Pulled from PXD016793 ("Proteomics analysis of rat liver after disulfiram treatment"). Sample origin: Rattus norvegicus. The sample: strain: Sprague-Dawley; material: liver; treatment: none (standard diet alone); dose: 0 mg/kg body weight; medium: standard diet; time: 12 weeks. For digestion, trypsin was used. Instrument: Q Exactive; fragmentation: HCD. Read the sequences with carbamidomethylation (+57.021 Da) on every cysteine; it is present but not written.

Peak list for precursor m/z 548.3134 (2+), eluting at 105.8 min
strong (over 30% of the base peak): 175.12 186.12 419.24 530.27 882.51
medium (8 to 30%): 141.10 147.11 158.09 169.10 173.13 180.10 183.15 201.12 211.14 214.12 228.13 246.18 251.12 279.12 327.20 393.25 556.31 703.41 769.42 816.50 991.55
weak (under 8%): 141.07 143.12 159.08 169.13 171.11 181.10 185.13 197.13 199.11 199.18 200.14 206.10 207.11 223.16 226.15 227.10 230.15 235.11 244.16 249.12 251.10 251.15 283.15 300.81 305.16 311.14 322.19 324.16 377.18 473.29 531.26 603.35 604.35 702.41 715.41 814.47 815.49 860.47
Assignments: a(2) at 186.12 | y(7) at 882.51 | b(2) at 214.12 | y(1) at 147.11 | y(6) at 769.42 | b(3) at 327.20 | y(4) at 556.31 | y(3) at 393.25 | y(2) at 246.18 | internal NVY at 377.18
Suggested sequence: NVLNVYFVK
Probability correct: 99%
Runners-up: none in contention
Modified residues: none; Theoretical neutral mass: 1094.6124 Da; Share of listed intensity explained: 31%; Backbone bonds with an ion: 6 of 8; Protein's organism: Rattus norvegicus; Observed mass: 1094.612 Da; Residues whose order the peaks leave open: N1-V2, N4-V5